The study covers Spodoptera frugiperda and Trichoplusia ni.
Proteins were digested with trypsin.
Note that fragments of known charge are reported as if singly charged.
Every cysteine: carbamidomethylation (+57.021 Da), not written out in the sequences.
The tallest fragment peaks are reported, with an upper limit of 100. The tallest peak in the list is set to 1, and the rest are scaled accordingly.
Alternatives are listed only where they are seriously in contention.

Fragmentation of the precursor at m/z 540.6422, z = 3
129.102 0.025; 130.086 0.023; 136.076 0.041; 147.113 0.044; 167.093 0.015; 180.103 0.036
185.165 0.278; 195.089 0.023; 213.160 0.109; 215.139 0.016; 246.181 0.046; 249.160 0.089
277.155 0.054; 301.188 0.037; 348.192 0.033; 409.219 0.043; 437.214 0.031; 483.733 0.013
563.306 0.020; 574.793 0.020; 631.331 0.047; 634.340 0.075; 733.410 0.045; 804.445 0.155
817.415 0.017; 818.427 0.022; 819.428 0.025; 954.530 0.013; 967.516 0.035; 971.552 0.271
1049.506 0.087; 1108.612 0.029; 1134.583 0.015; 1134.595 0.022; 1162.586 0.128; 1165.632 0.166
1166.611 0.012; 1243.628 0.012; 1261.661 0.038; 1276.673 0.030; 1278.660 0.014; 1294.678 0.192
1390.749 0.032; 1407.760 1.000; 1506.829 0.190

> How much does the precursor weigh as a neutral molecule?
1618.905 Da = 3 × (m/z − 1.00728).

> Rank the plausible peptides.
1. LVLEGHPERETIVK [0.99]

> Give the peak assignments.
147.113 = y1, 246.181 = y2, 971.552 = y8, 1108.612 = y9, 1165.632 = y10, 1294.678 = y11, 1407.760 = y12, 1506.829 = y13, 213.160 = b2, 1261.661 = b11, 631.331 = b11++, 129.102 = y1-H2O, 130.086 = y1-NH3, 954.530 = y8-NH3, 1276.673 = y11-H2O, 185.165 = a2, 167.093 = int GH-CO, 195.089 = int GH, 215.139 = int TI, 437.214 = int LEGH